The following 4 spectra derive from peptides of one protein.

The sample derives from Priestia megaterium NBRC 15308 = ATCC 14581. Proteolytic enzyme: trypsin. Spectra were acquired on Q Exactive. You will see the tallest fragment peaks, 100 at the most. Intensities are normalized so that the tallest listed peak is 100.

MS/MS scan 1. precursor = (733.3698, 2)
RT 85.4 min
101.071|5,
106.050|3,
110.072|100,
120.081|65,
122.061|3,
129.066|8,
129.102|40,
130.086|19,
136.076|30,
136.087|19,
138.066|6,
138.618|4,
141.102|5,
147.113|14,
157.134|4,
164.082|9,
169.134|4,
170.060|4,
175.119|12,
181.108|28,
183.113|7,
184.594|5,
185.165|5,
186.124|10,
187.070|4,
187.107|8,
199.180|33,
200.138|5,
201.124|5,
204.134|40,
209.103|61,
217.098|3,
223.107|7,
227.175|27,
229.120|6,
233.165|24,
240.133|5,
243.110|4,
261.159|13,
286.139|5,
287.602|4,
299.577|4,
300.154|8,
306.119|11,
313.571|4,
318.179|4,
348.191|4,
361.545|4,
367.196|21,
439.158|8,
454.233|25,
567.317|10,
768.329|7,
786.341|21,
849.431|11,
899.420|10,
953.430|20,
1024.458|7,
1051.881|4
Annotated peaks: 147.11 y1 | 204.13 y2 | 367.20 y3 | 454.23 y4 | 567.32 y5 | 209.10 b2 | 439.16 b4 | 786.34 b7 | 899.42 b8 | 129.10 y1-H2O | 130.09 y1-NH3 | 186.12 y2-H2O | 187.11 y2-NH3 | 306.12 b3-H2O | 768.33 b7-H2O | 181.11 a2 | 183.11 int(LS-H2O) | 187.07 int(AD) | 199.18 int(LL-CO) | 201.12 int(LS) | 227.18 int(LL) | 229.12 int(DL) | 233.17 int(FL-CO) | 261.16 int(FL) | 348.19 int(LSF) | 110.07 H immonium | 120.08 F immonium | 136.08 Y immonium
Top hit: HADDLSFLLSYGK
Confidence: 99%

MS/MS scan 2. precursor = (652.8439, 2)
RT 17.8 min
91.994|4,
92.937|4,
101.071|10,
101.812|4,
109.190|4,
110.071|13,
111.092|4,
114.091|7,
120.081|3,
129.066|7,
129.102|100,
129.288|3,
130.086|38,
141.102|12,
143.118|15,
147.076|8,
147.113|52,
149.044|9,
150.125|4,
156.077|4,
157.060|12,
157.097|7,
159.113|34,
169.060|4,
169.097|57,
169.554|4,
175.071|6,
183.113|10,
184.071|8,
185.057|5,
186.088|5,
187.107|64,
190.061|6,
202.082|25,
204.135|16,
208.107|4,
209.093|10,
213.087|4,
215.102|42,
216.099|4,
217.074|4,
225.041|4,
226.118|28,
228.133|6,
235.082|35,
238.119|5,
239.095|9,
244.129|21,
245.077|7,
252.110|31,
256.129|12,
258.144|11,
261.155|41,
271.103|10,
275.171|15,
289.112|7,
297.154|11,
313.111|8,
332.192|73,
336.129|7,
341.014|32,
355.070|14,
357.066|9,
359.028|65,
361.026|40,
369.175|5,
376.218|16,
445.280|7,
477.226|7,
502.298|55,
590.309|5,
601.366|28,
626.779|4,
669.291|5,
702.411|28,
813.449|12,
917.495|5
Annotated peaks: 147.11 y1 | 261.16 y2 | 332.19 y3 | 445.28 y4 | 502.30 y5 | 601.37 y6 | 702.41 y7 | 917.50 y9 | 187.11 b2 | 129.10 y1-H2O | 130.09 y1-NH3 | 244.13 y2-NH3 | 813.45 y8-NH3 | 169.10 b2-H2O | 256.13 b3-H2O | 159.11 a2 | 147.08 int(SS-CO) | 157.06 int(SS-H2O) | 157.10 int(VG) | 175.07 int(SS) | 184.07 int(SN-H2O) | 186.09 int(AN) | 202.08 int(SN) | 216.10 int(SQ) | 258.14 int(TVG) | 271.10 int(SSN-H2O) | 289.11 int(SSN) | 101.07 Q immonium
Top hit: VSSNSQTVGIANK
Confidence: 99%

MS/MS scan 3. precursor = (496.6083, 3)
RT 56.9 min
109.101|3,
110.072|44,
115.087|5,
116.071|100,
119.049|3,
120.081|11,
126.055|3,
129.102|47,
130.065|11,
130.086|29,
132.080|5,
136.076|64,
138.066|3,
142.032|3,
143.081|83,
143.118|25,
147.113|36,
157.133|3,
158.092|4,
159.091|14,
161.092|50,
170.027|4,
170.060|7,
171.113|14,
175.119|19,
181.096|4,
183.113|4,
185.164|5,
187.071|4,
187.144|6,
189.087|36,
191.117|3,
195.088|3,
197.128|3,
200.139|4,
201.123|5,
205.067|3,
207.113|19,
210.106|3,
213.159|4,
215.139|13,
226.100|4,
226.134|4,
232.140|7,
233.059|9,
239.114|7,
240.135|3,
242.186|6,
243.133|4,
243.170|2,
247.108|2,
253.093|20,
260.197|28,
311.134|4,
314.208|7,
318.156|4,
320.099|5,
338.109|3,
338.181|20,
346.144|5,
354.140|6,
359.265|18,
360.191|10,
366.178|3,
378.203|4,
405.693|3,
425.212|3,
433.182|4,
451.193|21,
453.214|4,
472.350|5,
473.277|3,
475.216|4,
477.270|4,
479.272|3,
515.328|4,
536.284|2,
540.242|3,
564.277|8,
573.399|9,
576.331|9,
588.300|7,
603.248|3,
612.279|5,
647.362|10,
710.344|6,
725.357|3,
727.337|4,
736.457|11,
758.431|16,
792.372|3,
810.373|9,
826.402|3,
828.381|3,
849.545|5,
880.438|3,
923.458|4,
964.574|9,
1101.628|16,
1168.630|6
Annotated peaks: 147.11 y1 | 260.20 y2 | 359.27 y3 | 472.35 y4 | 573.40 y5 | 736.46 y6 | 849.55 y7 | 964.57 y8 | 1101.63 y9 | 189.09 b2 | 129.10 y1-H2O | 130.09 y1-NH3 | 242.19 y2-H2O | 243.17 y2-NH3 | 311.13 b6-H2O++ | 161.09 a2 | 314.21 int(TIV) | 354.14 int(THD) | 360.19 int(IYT-H2O) | 366.18 int(HDI) | 378.20 int(IYT) | 451.19 int(PTHD) | 477.27 int(YTIV) | 564.28 int(PTHDI) | 727.34 int(PTHDIY) | 110.07 H immonium | 136.08 Y immonium
Top hit: STPTHDIYTIVLK
Confidence: 99%

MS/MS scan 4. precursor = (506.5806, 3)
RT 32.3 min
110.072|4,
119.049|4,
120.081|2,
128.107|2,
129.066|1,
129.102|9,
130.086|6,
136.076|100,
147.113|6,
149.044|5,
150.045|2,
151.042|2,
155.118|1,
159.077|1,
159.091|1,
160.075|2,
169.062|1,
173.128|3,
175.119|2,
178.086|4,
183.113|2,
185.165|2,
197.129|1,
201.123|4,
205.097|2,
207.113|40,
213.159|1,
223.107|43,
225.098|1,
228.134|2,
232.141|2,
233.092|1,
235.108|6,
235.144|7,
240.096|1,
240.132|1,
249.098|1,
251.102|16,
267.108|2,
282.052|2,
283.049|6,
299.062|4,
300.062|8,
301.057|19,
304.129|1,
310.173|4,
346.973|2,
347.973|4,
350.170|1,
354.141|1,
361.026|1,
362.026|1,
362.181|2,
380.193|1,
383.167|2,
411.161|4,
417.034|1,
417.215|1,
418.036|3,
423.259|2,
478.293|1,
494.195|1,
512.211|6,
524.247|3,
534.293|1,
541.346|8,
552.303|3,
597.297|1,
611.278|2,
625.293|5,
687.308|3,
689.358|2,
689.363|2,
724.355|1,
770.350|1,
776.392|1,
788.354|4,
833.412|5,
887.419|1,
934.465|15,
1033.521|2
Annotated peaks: 147.11 y1 | 310.17 y2 | 423.26 y3 | 552.30 y4 | 689.36 y5 | 776.39 y6 | 833.41 y7 | 417.22 y7++ | 934.47 y8 | 1033.52 y9 | 235.11 b2 | 129.10 y1-H2O | 130.09 y1-NH3 | 534.29 y4-H2O | 380.19 y6-NH3++ | 304.13 b3-H2O | 207.11 a2 | 159.08 int(TG) | 173.13 int(VT-CO) | 183.11 int(VT-H2O) | 201.12 int(VT) | 223.11 int(YS-CO) | 225.10 int(SH) | 233.09 int(YS-H2O) | 249.10 int(HE-H2O) | 251.10 int(YS) | 267.11 int(HE) | 350.17 int(SYV) | 354.14 int(SHE) | 383.17 int(TGSH) | 411.16 int(GSHE) | 110.07 H immonium | 136.08 Y immonium
Top hit: AYSYVTGSHELYK
Confidence: 99%

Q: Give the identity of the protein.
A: Heparinase II/III-like family protein (BG04_3375, A0A0B6AMV6).

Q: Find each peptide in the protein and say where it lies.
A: VSSNSQTVGIANK (53-65), HADDLSFLLSYGK (381-393), AYSYVTGSHELYK (451-463), STPTHDIYTIVLK (594-606).

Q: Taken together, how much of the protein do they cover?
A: The peptides include 52 of the 617 residues of the protein (8%).